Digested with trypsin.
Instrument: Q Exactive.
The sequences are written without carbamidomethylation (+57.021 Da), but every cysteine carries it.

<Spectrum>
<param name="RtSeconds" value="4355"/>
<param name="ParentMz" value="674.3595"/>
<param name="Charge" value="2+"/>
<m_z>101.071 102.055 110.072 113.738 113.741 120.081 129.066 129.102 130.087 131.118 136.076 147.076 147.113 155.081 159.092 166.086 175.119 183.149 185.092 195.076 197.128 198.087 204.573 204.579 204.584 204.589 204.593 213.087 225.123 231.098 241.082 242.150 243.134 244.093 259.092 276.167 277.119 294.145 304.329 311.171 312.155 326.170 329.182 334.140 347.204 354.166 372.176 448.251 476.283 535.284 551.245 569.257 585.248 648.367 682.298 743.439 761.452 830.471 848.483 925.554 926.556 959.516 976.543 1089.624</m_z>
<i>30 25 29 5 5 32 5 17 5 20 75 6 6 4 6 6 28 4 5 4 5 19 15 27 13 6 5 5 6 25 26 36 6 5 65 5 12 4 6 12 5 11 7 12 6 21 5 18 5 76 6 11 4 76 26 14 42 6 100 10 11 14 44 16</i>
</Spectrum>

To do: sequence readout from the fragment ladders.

The precursor at m/z 674.3595 with charge 2+ has a neutral mass of 1346.704 Da.

y ions: C-terminus first, starting mass water plus a proton (19.018):
y1 175.119: +156.101 = R
y2 276.167: +101.048 = T
y3 347.204: +71.037 = A
y4 448.251: +101.047 = T
y5 535.284: +87.033 = S
y6 648.367: +113.083 = L/I
y7 761.452: +113.085 = L/I
y8 848.483: +87.031 = S
y9 976.543: +128.060 = Q
y10 1089.624: +113.081 = L/I
Delta (MH+ - last y): 258.09 = maybe E + E

Series: b; read from: N-terminus; start: a proton (1.007):
b2 259.092: +258.085 = maybe E + E
b3 372.176: +113.084 = L/I

The steps fix <258.085>LQSLLSTATR, where a mass stands for residues that they leave open. Leu and Ile weigh the same, so both are written L.

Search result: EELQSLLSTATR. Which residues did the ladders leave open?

The gap of 258.085 is EE, calculated 258.085.
The whole peptide comes to 1346.704 Da, against 1346.704 measured.

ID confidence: secure
Fragment ions: 101.071 is imm. Q; 102.055 is a1+; 175.119 is y1+; 225.123 is internal EL-H2O; 231.098 is a2+; 241.082 is b2-H2O+; 242.150 is internal LQ; 243.134 is internal EL; 259.092 is b2+; 276.167 is y2+; 311.171 is internal LQS-H2O; 329.182 is internal LQS; 347.204 is y3+; 354.166 is b3-H2O+; 372.176 is b3+; 448.251 is y4+; 535.284 is y5+; 569.257 is b5-H2O+; 648.367 is y6+; 743.439 is y7-H2O+; 761.452 is y7+; 830.471 is y8-H2O+; 848.483 is y8+; 959.516 is y9-NH3+; 976.543 is y9+; 1089.624 is y10+